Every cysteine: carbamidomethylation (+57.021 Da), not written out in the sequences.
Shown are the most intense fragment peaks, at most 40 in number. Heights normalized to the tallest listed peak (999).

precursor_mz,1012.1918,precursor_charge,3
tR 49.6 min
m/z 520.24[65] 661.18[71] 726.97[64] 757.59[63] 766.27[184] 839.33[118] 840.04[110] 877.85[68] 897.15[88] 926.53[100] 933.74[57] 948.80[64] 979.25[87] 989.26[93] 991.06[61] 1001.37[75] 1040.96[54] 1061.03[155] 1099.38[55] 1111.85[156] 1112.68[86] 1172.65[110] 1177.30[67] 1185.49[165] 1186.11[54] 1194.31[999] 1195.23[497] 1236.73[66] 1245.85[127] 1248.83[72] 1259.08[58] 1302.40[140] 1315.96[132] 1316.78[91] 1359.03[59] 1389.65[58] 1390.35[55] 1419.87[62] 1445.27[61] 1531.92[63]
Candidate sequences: {"ASVFDKPGLVGTASSSPNAHGSQFFILTAK": "90%"}
Molecular formula: C137H212N36O42; Monoisotopic mass: 3033.5560 Da; Error: -0.8 ppm; Intensity explained: 60%; Bond coverage: 13 of 29; Source protein: Peptidyl-prolyl cis-trans isomerase (Tb11.01.1215, Q383Y4); Protein positions: 112-141; Order not shown by the fragments: A1-V3, P7-L9, V10-T12, A13-S16, P17-A19, S22-F25, T28-K30
Identified fragments:
b5 520.24
b21³⁺ 661.18
y14²⁺ 766.27
y7 or y25³⁺ 839.33
y27³⁺ 926.53
b21²⁺ 991.06
y21²⁺ 1061.03
y10 1111.85
y10 M+1 1112.68
b12 1172.65
y24-H2O²⁺ or y24-NH3²⁺ 1185.49
y24²⁺ 1194.31
b25-H2O²⁺ 1236.73
b25²⁺ 1245.85
y11 1248.83
b26²⁺ 1302.40
y26²⁺ 1315.96
b27²⁺ 1359.03

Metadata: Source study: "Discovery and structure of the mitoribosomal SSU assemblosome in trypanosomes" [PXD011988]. The specimen is from Trypanosoma brucei brucei TREU927. Recorded for this sample: strain: TREU927; material: affinity-purified mitoribosomal small subunit assembly intermediate. Peptides were produced with trypsin as the protease. The experiment used LTQ Orbitrap Elite as its mass spectrometer. Fragment masses are of low resolution, good to about 0.5 m/z.